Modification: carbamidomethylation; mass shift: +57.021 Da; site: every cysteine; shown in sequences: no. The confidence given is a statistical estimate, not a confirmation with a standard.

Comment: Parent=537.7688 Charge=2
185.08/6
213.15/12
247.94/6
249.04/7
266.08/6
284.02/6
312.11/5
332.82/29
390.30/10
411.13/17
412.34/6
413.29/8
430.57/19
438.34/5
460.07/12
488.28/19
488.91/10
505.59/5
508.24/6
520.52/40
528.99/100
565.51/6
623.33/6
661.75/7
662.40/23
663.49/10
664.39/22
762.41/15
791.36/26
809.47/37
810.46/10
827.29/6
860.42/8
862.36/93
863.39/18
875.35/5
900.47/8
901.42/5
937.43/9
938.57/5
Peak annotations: none
Possible peptides: no reliable match
Observed mass: 1073.523 Da

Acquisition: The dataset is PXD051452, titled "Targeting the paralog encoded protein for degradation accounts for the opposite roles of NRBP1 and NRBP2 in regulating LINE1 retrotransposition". Species: Homo sapiens. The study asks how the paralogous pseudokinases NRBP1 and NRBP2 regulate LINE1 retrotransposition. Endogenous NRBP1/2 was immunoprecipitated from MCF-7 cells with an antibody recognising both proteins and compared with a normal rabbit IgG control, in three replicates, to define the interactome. The sample: strain: MCF-7; material: cells; extract: immunoprecipitate, in-gel trypsin digest. Peptides were generated by digestion with trypsin. Expect fragment mass errors of up to 0.5 m/z.